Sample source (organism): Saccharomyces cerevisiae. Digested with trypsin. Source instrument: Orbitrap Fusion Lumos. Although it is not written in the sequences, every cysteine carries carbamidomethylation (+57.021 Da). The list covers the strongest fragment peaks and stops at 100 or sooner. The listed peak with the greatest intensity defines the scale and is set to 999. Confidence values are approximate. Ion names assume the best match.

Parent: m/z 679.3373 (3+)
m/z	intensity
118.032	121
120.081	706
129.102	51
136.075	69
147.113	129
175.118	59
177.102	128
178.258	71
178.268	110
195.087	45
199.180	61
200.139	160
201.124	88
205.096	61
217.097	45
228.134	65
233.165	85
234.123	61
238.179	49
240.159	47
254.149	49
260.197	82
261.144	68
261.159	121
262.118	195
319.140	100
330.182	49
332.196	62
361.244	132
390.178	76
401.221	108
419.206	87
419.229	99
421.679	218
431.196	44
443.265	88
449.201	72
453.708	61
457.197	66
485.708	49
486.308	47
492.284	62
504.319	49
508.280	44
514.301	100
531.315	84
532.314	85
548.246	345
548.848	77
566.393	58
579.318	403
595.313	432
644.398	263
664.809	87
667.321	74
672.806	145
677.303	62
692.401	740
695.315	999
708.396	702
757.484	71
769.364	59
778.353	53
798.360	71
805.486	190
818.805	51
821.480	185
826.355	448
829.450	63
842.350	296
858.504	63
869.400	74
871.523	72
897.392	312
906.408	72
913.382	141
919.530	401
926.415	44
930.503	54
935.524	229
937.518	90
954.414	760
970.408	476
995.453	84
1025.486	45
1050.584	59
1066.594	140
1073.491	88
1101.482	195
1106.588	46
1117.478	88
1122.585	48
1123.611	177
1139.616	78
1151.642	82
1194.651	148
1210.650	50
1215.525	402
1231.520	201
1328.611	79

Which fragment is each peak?
120.081 (imm F); 129.102 (y1-H2O); 147.113 (y1); 177.102 (int GF-CO); 200.139 (int NI-CO); 201.124 (int IS); 205.096 (int GF); 228.134 (int NI); 234.123 (int FN-CO); 260.197 (y2); 262.118 (int FN); 319.140 (int GFN); 361.244 (y3); 390.178 (int AGFN); 419.206 (b3); 421.679 (b6^2); 457.197 (b7^2); 485.708 (b8^2); 492.284 (y4); 548.246 (b4); 579.318 (y5); 667.321 (a5); 672.806 (b11^2); 677.303 (b5-H2O); 692.401 (y6); 695.315 (b5); 778.353 (b6-CH4SO); 805.486 (y7); 842.350 (b6); 906.408 (b8-CH4SO); 913.382 (b7); 919.530 (y8); 970.408 (b8); 1066.594 (y9); 1106.588 (y10-NH3); 1117.478 (b9); 1123.611 (y10); 1194.651 (y11); 1231.520 (b10)

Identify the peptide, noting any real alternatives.
RFDEFM(+15.99)AGFNIISMTLK
ID confidence: high, 95%

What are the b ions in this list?
b3, b4, b5, b6, b7, b8, b9, b10 and b11.

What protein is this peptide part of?
Structural maintenance of chromosomes protein 4 (SMC4, Q12267), residues 1263 to 1279.